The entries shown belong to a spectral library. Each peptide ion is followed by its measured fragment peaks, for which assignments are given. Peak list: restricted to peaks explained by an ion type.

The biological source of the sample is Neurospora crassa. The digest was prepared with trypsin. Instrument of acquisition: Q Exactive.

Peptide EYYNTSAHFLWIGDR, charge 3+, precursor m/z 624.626
102.055 -> 455 a1
110.072 -> 2418 imm(H)
120.081 -> 1906 imm(F)
136.076 -> 10000 imm(Y)
143.118 -> 348 internal IG-CO
158.092 -> 479 y1-NH3
159.092 -> 1208 imm(W)
171.113 -> 277 internal IG
175.119 -> 2446 y1
198.087 -> 244 internal NT-H2O
209.103 -> 355 internal AH
216.098 -> 470 internal NT
257.139 -> 330 internal HF-CO
265.118 -> 2720 a2
275.103 -> 327 b2-H2O
278.113 -> 585 internal YN
285.134 -> 378 internal HF
293.113 -> 402 b2
296.135 -> 388 internal SAH
330.140 -> 341 y3-NH3
347.167 -> 1086 y3
380.207 -> 299 y6^2
460.252 -> 1180 y4
522.272 -> 765 y8^2
646.330 -> 2047 y5
651.828 -> 254 y11^2
700.339 -> 287 y12-NH3^2
700.838 -> 294 y12-NH3^2+i
759.413 -> 2051 y6
906.482 -> 2325 y7
1043.542 -> 793 y8
1114.579 -> 411 y9
Estimated confidence: very high

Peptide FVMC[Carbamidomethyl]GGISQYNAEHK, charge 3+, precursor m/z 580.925
101.071 -> 988 imm(Q)
104.053 -> 1624 imm(M)
110.072 -> 2307 imm(H)
120.081 -> 10000 imm(F)
129.102 -> 3662 y1-H2O
130.086 -> 1616 y1-NH3
133.043 -> 540 imm(C(cam))
136.076 -> 4817 imm(Y)
143.118 -> 682 internal GI-CO
147.113 -> 2369 y1
171.113 -> 411 internal GI
173.128 -> 1180 internal IS-CO
201.123 -> 902 internal IS
207.112 -> 569 y3^2
216.098 -> 591 internal SQ
218.059 -> 499 internal C[Carbamidomethyl]G
219.149 -> 5879 a2
247.143 -> 1821 b2
266.161 -> 1180 y2-H2O
267.109 -> 414 internal EH
275.080 -> 2286 internal C[Carbamidomethyl]GG
284.171 -> 1515 y2
292.076 -> 780 internal MC[Carbamidomethyl]
329.182 -> 410 internal ISQ
360.170 -> 872 b3-H2O
406.121 -> 544 internal MC[Carbamidomethyl]GG
484.249 -> 531 y4
598.298 -> 1036 y5
761.350 -> 1130 y6
976.447 -> 1844 y8
1203.572 -> 609 y11
Estimated confidence: high

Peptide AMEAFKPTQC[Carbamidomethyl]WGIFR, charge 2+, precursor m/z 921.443
101.071 -> 438 imm(Q)
104.053 -> 327 imm(M)
120.081 -> 1749 imm(F)
159.090 -> 426 imm(W)
171.113 -> 310 internal GI
173.092 -> 327 internal EA-CO
175.090 -> 2610 a2
175.119 -> 1193 y1
201.087 -> 983 internal EA
203.085 -> 3430 b2
219.112 -> 288 internal AF
261.090 -> 544 internal ME
276.170 -> 1954 internal FK
332.127 -> 3757 b3
348.156 -> 377 internal EAF
375.170 -> 295 a4
403.164 -> 1892 b4
492.293 -> 425 y4
582.788 -> 374 y9^2
646.830 -> 573 y10^2
678.371 -> 479 y5
838.404 -> 628 y6
1067.505 -> 698 y8
1147.540 -> 532 y9-NH3
1164.561 -> 10000 y9
1292.657 -> 1338 y10
1439.725 -> 512 y11
Estimated confidence: very high